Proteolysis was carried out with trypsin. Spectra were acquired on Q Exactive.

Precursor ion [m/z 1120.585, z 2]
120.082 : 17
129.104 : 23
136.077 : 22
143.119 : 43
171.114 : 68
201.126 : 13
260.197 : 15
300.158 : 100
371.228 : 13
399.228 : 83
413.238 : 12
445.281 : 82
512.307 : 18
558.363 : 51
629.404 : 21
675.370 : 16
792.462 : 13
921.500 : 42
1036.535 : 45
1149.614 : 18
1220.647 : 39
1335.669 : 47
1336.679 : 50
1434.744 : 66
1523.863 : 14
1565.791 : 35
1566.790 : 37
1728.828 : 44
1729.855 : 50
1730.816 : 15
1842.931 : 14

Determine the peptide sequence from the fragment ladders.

At charge 2+, a precursor m/z of 1120.585 gives a neutral mass of 2239.155 Da.

We read the y series from the C-terminus, starting from water plus a proton (19.018):
y2 260.197: +241.179 = tentatively K + L/I, order unknown
y4 445.281: +185.084 = tentatively A + N, or G + Q, order unknown
y5 558.363: +113.082 = L/I
y6 629.404: +71.041 = A
y7 792.462: +163.058 = Y
y8 921.500: +129.038 = E
y9 1036.535: +115.035 = D
y10 1149.614: +113.079 = L/I
y11 1220.647: +71.033 = A
y12 1335.669: +115.022 = D
y13 1434.744: +99.075 = V
y14 1565.791: +131.047 = M
The gap from the last y ion to the whole peptide (MH+) is 674.37, which corresponds to an unresolved gap

b ions in order from the N-terminus, measured from a proton (1.007):
b2 171.114: +170.107 = tentatively A + V, or G + L/I, order unknown
b3 300.158: +129.044 = E
b4 399.228: +99.070 = V
b5 512.307: +113.079 = L/I
b6 675.370: +163.063 = Y

Putting the steps together: {170.107}EVLYMVDALDEYAL{185.084}{241.179}. This is not a full sequence. Leu and Ile weigh the same, so both are written L.

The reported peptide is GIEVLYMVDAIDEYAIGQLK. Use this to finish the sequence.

Gap 170.107 -> GI (170.106)
Gap 185.084 -> GQ (185.080)
Gap 241.179 -> LK (241.179)
Total: 2239.145 Da calculated, 2239.155 Da from the precursor.

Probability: 99%
Peak annotations:
129.104 → y_1-18
136.077 → imm. Y
143.119 → a_2
171.114 → b_2
260.197 → y_2
300.158 → b_3
371.228 → y_3-17
399.228 → b_4
445.281 → y_4
512.307 → b_5
558.363 → y_5
629.404 → y_6
675.370 → b_6
792.462 → y_7
921.500 → y_8
1036.535 → y_9
1149.614 → y_10
1220.647 → y_11
1335.669 → y_12
1336.679 → y_12 M+1
1434.744 → y_13
1565.791 → y_14
1566.790 → y_14 M+1
1728.828 → y_15